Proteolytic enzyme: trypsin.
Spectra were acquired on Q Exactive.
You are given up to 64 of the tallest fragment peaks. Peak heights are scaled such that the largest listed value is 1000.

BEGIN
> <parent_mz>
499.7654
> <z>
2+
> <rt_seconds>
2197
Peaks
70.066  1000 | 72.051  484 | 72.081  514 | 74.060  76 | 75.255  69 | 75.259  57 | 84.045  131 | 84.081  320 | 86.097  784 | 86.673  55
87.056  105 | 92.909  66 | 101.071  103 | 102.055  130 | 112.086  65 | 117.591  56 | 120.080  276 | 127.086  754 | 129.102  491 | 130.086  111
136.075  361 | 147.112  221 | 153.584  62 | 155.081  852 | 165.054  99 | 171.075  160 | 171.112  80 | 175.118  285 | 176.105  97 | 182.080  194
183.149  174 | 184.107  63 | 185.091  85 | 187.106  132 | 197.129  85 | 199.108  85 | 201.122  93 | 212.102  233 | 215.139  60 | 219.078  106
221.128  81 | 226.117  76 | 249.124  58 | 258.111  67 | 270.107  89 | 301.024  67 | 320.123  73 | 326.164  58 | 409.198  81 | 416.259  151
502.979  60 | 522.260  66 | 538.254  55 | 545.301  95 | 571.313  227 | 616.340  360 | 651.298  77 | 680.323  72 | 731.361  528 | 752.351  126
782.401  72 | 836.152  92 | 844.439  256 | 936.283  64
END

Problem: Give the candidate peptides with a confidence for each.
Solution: {"GPLDAEQLR": "99%"}

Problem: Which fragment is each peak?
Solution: 70.066 immonium P | 84.045 immonium E-H2O | 86.097 immonium L/I | 101.071 immonium Q | 102.055 immonium E | 112.086 immonium R-NH3 | 127.086 a2 | 155.081 b2 | 175.118 y1 | 416.259 y3 | 545.301 y4 | 616.340 y5 | 731.361 y6 | 844.439 y7

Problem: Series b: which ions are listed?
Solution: b2.

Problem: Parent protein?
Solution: Tetracenomycin polyketide synthesis 8-O-methyl transferase TcmO (tcmO, A0A0K2GC41), residues 39 to 47.

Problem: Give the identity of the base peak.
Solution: At m/z 70.066 the ion is immonium P, which denotes the immonium ion of proline.